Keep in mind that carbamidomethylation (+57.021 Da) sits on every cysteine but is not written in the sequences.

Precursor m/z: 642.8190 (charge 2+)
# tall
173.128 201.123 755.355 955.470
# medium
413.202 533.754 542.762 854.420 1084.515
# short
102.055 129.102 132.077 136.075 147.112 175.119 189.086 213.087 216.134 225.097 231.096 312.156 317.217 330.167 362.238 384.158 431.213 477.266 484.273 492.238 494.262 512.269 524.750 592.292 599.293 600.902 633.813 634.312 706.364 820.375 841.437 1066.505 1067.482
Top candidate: SLETVYDDSKK (99%)
PTMs: none
Theoretical neutral mass: 1283.6245 Da
Explained intensity: 93%
Protein's organism: Nezara viridula
Measured neutral mass: 1283.623 Da
Peak labels:
147.112  y_1
362.238  y_3
477.266  y_4
592.292  y_5
755.355  y_6
854.420  y_7
955.470  y_8
1084.515  y_9
542.762  y_9²⁺
201.123  b_2
330.167  b_3
431.213  b_4
129.102  y_1-H2O
1066.505  y_9-H2O
1067.482  y_9-NH3
533.754  y_9-H2O²⁺
312.156  b_3-H2O
413.202  b_4-H2O
512.269  b_5-H2O
173.128  a_2
633.813  precursor-H2O²⁺
634.312  precursor-NH3²⁺
213.087  internal ET-H2O
216.134  internal SK
231.096  internal ET
102.055  imm. E
136.075  imm. Y

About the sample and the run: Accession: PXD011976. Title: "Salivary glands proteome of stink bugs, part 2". Species of origin: Nezara viridula. Experimental condition: material: salivary glands; sex and stage: mature female; extract: soluble protein extract, trypsin digest. The enzyme used for digestion was trypsin. The measurements were made on Q Exactive Plus.